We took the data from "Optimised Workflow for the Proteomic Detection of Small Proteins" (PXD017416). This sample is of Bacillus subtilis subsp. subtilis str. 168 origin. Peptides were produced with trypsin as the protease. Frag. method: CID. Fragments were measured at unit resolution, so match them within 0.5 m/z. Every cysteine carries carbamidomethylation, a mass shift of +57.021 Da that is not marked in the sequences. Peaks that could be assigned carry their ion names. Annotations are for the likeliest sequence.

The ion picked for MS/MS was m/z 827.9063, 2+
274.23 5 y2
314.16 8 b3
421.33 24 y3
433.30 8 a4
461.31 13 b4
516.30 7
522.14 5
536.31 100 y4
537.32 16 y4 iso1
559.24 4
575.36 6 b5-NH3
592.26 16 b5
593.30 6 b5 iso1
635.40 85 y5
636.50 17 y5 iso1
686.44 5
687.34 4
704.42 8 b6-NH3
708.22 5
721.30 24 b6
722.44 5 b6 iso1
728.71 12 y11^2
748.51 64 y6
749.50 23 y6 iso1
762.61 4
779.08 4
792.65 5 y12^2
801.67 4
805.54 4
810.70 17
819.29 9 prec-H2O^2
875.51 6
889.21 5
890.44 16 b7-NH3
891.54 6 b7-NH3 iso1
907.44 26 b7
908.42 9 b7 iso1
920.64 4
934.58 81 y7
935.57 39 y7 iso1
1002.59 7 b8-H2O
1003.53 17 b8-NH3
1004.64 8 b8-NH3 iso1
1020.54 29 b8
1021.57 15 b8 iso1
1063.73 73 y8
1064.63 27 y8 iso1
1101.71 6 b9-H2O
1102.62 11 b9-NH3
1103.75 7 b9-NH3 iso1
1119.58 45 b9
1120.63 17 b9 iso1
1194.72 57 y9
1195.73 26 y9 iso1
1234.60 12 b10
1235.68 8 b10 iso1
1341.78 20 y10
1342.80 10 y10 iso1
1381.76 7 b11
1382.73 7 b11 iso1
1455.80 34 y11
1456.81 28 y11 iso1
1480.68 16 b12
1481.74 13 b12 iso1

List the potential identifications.
AQNFMEWIVDFVR
Confidence in the match: 99%

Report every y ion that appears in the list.
y2, y3, y4, y5, y6, y7, y8, y9, y10, y11 and y12.